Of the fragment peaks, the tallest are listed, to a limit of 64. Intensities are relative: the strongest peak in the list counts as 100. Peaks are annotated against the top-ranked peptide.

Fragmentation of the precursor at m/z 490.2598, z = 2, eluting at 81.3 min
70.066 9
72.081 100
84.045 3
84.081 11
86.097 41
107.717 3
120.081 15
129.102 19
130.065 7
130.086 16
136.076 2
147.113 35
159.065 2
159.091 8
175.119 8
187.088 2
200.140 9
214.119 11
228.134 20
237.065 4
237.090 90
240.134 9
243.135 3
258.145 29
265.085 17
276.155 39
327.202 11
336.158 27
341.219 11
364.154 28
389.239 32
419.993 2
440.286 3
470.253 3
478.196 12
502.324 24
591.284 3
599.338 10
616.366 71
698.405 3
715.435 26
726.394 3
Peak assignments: 147.11 -> y1, 276.16 -> y2, 389.24 -> y3, 502.32 -> y4, 616.37 -> y5, 715.44 -> y6, 265.09 -> b2, 364.15 -> b3, 478.20 -> b4, 591.28 -> b5, 129.10 -> y1-H2O, 130.09 -> y1-NH3, 258.15 -> y2-H2O, 599.34 -> y5-NH3, 698.41 -> y6-NH3, 237.09 -> a2, 336.16 -> a3, 200.14 -> NL-CO internal, 214.12 -> VN internal, 228.13 -> NL internal, 243.14 -> IE internal, 327.20 -> LVN internal, 341.22 -> NLI internal, 440.29 -> LVNL internal, 72.08 -> imm. V, 84.05 -> imm. E-H2O, 84.08 -> imm. K-NH3, 86.10 -> imm. L/I
Call: C(triox)LVNLIEK (85%)
Modifications: trioxidation on C1
Formula: C41H74N10O15S
Share of listed intensity explained: 90%
Backbone bonds with an ion: 6 of 7
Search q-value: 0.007
Protein match: Complement factor B (CFB, P00751)
Location: 292-299
Order not shown by the fragments: C1-L2

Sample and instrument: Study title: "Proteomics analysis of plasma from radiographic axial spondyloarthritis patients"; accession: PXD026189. Sample origin: Homo sapiens. Recorded for this sample: material: depleted plasma; time: baseline; treatment: none (pre-treatment); clinical group: axial spondyloarthritis, non-responder. The peptides result from digestion with trypsin. Instrument of acquisition: Q Exactive HF.